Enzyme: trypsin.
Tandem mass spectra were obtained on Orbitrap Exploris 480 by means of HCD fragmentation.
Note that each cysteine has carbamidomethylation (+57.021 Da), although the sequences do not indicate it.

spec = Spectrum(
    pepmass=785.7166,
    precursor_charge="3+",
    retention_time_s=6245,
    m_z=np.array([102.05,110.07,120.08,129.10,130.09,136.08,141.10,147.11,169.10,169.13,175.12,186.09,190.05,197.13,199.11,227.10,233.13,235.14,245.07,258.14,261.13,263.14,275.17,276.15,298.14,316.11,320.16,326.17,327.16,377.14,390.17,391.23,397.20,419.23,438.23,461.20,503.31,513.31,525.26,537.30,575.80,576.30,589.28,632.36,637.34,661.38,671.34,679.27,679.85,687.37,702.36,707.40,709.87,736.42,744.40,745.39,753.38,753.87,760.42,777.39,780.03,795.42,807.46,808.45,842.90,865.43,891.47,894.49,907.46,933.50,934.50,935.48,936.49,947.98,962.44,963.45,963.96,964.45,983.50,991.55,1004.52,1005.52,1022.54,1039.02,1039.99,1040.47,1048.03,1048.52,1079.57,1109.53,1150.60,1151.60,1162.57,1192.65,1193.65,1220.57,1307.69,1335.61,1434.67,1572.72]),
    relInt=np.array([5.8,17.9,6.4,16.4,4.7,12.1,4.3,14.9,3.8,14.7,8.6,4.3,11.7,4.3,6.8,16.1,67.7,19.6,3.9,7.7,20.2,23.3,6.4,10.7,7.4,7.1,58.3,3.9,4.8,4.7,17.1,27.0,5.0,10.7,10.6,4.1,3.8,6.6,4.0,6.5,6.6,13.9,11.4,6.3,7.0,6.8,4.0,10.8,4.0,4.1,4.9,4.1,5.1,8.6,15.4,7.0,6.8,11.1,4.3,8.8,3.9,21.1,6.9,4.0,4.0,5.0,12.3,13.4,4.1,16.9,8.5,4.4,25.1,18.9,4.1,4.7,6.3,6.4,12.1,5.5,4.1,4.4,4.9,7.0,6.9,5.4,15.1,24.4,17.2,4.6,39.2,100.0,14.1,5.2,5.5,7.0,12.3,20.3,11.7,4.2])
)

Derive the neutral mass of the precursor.
2354.128 Da, the result of (m/z minus 1.00728) times 3.

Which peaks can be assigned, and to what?
y1 +K 147.11
y3 +GA 275.17
y4 +Y 438.23
y5 +V 537.30
y7 +AV 707.40
y9 +PE 933.50
y10 +D 1048.52
y12 +GD 1220.57
y13 +N(+0.98) 1335.61
y14 +V 1434.67
y16 2+ +LH 842.90
y18 2+ +PI 947.98
y19 2+ +A 983.50
y20 2+ +E 1048.03
b2 +M(+15.99)I 261.13
b3 +E 390.17
b4 +A 461.20
b6 +PI 671.34
y1-H2O 129.10
y1-NH3 130.09
y3-NH3 258.14
y20-H2O 2+ 1039.02
b2-CH4SO 197.13
b3-CH4SO 326.17
a2 233.13
internal EAP 298.14
internal VYG 320.16
internal VVYG 419.23
E immonium 102.05
H immonium 110.07
Y immonium 136.08

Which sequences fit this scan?
- M(+15.99)IEAPILHVN(+0.98)GDDPEAVVYGAK (90%)

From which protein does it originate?
2-oxoglutarate dehydrogenase E1 component (sucA, Q1MAW4, Rhizobium johnstonii), residues 491 to 512; number of other genes with the same peptide: 11.